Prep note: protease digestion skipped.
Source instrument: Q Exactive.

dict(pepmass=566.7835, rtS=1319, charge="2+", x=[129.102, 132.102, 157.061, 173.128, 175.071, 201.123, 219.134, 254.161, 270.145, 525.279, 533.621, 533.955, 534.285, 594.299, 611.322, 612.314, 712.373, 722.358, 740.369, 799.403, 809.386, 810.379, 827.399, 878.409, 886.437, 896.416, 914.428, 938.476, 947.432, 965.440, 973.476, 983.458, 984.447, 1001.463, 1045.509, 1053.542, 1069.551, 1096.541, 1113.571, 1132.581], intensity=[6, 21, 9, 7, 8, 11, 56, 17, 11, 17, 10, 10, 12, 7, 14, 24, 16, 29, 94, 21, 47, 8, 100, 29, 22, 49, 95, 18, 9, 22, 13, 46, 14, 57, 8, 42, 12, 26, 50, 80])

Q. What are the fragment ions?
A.
y1 +L 132.102
y2 +S 219.134
b2 +RP 254.161
b5 +SPS 525.279
b6 +S 612.314
b7 +Q 740.369
b8 +S 827.399
b9 +S 914.428
b10 +S 1001.463
y2-H2O 201.123
b6-H2O 594.299
b7-H2O 722.358
b8-H2O 809.386
b8-NH3 810.379
b9-H2O 896.416
b10-H2O 983.458
a7 712.373
a8 799.403
a9 886.437
SS-H2O internal 157.061
SS internal 175.071

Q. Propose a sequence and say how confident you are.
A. RPSPSSQSSSL
Confidence in the match: high, 99%

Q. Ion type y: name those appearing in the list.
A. y1 and y2.

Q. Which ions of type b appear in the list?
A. b2, b5, b6, b7, b8, b9 and b10.

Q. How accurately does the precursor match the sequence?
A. The calculated value is m/z 566.7833, and the resulting error is +0.4 ppm.

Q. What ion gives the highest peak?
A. The ion b8 gives the peak at m/z 827.399; it corresponds to the first 8 residues (RPSPSSQS), charge 1+.